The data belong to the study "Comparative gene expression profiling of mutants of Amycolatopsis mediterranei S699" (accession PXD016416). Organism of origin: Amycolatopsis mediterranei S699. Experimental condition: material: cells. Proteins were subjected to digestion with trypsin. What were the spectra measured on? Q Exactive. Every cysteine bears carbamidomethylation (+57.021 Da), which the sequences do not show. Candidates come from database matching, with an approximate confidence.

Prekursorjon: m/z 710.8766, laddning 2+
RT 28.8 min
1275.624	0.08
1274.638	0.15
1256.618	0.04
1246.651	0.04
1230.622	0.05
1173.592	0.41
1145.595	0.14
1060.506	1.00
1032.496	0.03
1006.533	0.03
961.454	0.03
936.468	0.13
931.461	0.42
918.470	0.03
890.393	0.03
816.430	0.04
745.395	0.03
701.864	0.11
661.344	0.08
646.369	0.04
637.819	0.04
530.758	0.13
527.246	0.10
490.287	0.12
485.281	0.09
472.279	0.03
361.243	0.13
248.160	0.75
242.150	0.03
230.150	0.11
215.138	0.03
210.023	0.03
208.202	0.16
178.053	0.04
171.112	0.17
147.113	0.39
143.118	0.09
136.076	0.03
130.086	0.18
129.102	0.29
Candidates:
* VAASRPYADEITK (99%)
Mods: none | Formula: C62H101N17O21 | Calculated monoisotopic mass: 1419.7358 Da | Precursor mass error: +2.0 ppm | Cleavages seen: 10 of 12 | Protein: ATP synthase gamma chain (atpG, A0A9R0P518) | Position in protein: 40-52
Peaks accounted for:
| m/z | ion |
|---|---|
| 129.102 | y(1)-H2O |
| 130.086 | y(1)-NH3 |
| 136.076 | imm(Y) |
| 143.118 | a(2) |
| 147.113 | y(1) |
| 171.112 | b(2) |
| 215.138 | internal IT |
| 230.150 | y(2)-H2O |
| 242.150 | b(3) |
| 248.160 | y(2) |
| 361.243 | y(3) |
| 472.279 | y(4)-H2O |
| 485.281 | b(5) |
| 490.287 | y(4) |
| 530.758 | b(10)(2+) |
| 637.819 | b(12)(2+) |
| 661.344 | y(12)(2+) |
| 701.864 | p-H2O(2+) |
| 745.395 | b(7) |
| 816.430 | b(8) |
| 931.461 | b(9) |
| 936.468 | y(8) |
| 1060.506 | b(10) |
| 1145.595 | a(11) |
| 1173.592 | b(11) |
| 1256.618 | b(12)-H2O |
| 1274.638 | b(12) |